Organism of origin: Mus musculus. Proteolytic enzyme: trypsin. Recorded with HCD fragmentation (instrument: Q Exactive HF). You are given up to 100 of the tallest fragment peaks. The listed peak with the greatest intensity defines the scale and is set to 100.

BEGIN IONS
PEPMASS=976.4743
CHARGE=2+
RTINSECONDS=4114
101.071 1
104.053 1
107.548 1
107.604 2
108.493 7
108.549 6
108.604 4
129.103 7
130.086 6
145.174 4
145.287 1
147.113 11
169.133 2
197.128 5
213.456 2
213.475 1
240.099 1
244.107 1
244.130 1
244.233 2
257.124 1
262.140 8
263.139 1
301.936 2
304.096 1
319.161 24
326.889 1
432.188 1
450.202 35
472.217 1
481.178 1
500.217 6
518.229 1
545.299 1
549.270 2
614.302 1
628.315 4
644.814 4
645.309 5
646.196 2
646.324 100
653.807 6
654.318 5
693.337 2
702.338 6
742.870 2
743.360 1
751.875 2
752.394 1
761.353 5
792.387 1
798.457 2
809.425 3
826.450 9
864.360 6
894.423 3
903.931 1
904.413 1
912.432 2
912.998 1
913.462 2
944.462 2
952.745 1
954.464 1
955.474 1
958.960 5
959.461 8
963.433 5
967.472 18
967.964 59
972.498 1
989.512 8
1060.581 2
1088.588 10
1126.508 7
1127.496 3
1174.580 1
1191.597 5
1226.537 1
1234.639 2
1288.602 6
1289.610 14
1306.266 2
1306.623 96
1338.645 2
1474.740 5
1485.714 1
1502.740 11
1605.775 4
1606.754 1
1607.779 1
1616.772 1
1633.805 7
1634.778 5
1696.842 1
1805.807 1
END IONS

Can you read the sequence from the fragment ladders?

Given a precursor m/z of 976.4743 and a charge of 2+, the neutral mass equals 1950.934 Da.

Reading from the C-terminal end, the y series starts at water plus a proton (19.018):
y1 147.113: +128.095 = K
y2 262.140: +115.027 = D
y3 319.161: +57.021 = G
y4 450.202: +131.041 = M
y5 549.270: +99.068 = V
y6 646.324: +97.054 = P
y7 761.353: +115.029 = D
y8 864.360: +103.007 = C
y9 963.433: +99.073 = V
y10 1126.508: +163.075 = Y
y12 1338.645: +212.137 = a gap that may be L/I + V (this step gives no order)
Interval from the last y ion to the full peptide (MH+): 613.30 = an unassigned stretch

b-ion ladder, read starting at the N-terminus, from a single proton (1.007):
b2 257.124: +256.117 = a gap consistent with Q + Q
b? 614.302: +357.178 = an unassigned stretch
b? 826.450: +212.148 = a gap that may be L/I + V (this step gives no order)
b? 989.512: +163.062 = Y
b? 1088.588: +99.076 = V
b? 1191.597: +103.009 = C
b? 1306.623: +115.026 = D
b? 1502.740: +196.117 = a gap that may be P + V (this step gives no order)

Result: [256.117][357.178][212.148]YVCDPVMGDK, incomplete where a mass is shown.

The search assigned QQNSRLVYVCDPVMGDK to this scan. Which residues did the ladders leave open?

- QQ: calculated 256.117, observed 256.117
- NSR: calculated 357.176, observed 357.178
- LV: calculated 212.152, observed 212.148
Peptide mass: 1950.929 Da (calculated).

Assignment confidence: 99%
Ions assigned:
y(6) 646.324
b(11) 1306.623
p-NH3(2+) 967.964
y(4) 450.202
y(3) 319.161
p-H2O(2+) 967.472
b(11)-NH3 1289.610
y(1) 147.113
b(13) 1502.740
b(9) 1088.588
b(7) 826.450
b(8) 989.512
y(2) 262.140
y(1)-H2O 129.103
b(14) 1633.805
y(10) 1126.508
b(12)(2+) 702.338
b(11)(2+) 653.807
y(8) 864.360
b(11)-H2O 1288.602
y(1)-NH3 130.086
int PVMGD 500.217
y(7) 761.353
b(10) 1191.597
b(11)-NH3(2+) 645.309
int PV 197.128
a(13) 1474.740
y(9) 963.433
y(6)-H2O 628.315
b(11)-H2O(2+) 644.814
b(7)-NH3 809.425
b(16)-H2O(2+) 894.423
y(16)(2+) 912.432
y(5) 549.270
int PV-CO 169.133
a(7) 798.457
b(12)-H2O(2+) 693.337
b(13)-H2O(2+) 742.870
y(12) 1338.645
b(13)(2+) 751.875
b(14)-NH3 1616.772
b(13)-NH3 1485.714
y(2)-H2O 244.130
b(16) 1805.807
b(5) 614.302
imm(M) 104.053
b(13)-NH3(2+) 743.360
y(16)-NH3(2+) 903.931
b(2)-NH3 240.099
int MGD 304.096
b(10)-NH3 1174.580
y(4)-H2O 432.188
b(2) 257.124
b(8)-NH3 972.498
int YVCD 481.178
int VY 263.139
a(1) 101.071